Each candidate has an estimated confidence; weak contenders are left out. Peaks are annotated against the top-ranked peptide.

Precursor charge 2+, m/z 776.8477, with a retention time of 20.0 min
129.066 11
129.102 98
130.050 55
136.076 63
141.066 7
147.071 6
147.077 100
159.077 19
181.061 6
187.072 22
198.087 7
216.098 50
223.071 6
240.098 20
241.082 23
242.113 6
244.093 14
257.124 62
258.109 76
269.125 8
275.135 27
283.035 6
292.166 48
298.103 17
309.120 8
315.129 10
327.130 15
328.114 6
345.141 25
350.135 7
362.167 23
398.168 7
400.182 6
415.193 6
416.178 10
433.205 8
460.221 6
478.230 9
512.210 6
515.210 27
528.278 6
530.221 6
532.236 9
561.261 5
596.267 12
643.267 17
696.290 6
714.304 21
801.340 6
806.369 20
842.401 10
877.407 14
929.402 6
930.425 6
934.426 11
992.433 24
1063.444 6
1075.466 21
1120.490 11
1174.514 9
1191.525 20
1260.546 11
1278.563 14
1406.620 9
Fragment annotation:
y1-H2O: 129.066
y1-NH3: 130.050
imm Y: 136.076
y1: 147.077
a2: 159.077
b2: 187.072
int(SQ-H2O): 198.087
int(SQ): 216.098
int(PSG): 242.113
int(DQ): 244.093
y2-H2O: 257.124
y2-NH3: 258.109
y2: 275.135
int(YK): 292.166
int(ADQ): 315.129
y3-NH3: 345.141
b3: 350.135
y3: 362.167
int(PSGSA): 400.182
y4-H2O: 415.193
y4-NH3: 416.178
y4: 433.205
b4-H2O: 460.221
b4: 478.230
int(PSGSAD): 515.210
y5: 561.261
b12++: 596.267
b8: 806.369
b9: 877.407
b10: 992.433
y11: 1075.466
b11: 1120.490
b12: 1191.525
b13-H2O: 1260.546
b13: 1278.563
b14: 1406.620
Candidate sequences:
* GEYKPSGSADQASQQ: 99%
Modifications: none; Molecular formula: C63H97N19O27; Matched intensity: 71%; Cleavages seen: 10 of 14; Species: Sparus aurata; Neutral mass: 1551.681 Da; Specificity: one end was not made by the enzyme

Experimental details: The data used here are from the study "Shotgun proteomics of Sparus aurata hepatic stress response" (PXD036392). The analysed material came from Sparus aurata. Label-free shotgun proteomics of gilthead seabream liver to characterise the hepatic stress response. Three separate trials (overcrowding, repeated net handling with air exposure, and hypoxia) each compared a control group with a challenged group in triplicate tanks, with two fish sampled per tank. Sample details: material: liver; trial: net handling; time: 45 days. enzyme=trypsin. Instrument: Q Exactive.